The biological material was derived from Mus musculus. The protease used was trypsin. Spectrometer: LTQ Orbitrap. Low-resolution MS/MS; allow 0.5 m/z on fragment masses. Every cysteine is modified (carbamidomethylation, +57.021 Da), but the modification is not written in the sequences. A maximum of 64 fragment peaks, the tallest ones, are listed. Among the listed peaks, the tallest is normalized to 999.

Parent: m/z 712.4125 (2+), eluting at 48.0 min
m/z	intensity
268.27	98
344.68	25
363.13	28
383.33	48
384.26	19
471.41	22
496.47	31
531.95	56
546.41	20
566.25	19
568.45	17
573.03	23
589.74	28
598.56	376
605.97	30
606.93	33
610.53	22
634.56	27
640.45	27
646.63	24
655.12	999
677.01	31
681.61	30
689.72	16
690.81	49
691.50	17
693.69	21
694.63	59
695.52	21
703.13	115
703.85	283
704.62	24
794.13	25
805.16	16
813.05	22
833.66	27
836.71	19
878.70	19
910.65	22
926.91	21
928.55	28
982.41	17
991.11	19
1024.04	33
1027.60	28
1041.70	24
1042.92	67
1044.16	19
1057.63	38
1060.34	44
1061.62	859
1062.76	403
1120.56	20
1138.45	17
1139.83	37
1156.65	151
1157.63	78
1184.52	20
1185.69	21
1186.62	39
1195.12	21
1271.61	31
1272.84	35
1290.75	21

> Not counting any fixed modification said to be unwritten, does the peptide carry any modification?
Yes: a heavy SILAC label on K3 and a heavy SILAC label on K12.

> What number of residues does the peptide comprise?
The peptide is 12 residues long.

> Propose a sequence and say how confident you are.
DLK(+6)PQNLLIDDK(+6), 0.99

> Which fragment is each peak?
* 268.27 = y2+
* 363.13 = b3+
* 383.33 = y3+
* 496.47 = y4+
* 598.56 = y10++
* 655.12 = y11++
* 703.13 = prec-H2O++
* 910.65 = b8-H2O+
* 928.55 = b8+
* 1041.70 = b9+
* 1061.62 = y9+
* 1062.76 = y9+ isotope
* 1139.83 = b10-NH3+
* 1156.65 = b10+
* 1157.63 = b10+ isotope
* 1271.61 = b11+
* 1290.75 = y11-H2O+

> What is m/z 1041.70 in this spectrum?
At m/z 1041.70: b9+, corresponding to the first 9 residues (DLKPQNLLI), charge 1+.

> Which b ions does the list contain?
b3, b8, b9, b10 and b11.

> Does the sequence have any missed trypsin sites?
No.

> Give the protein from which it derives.
Cyclin-dependent kinase 1 (Cdk1, P11440), residues 128 to 139 (shared; other genes: 1).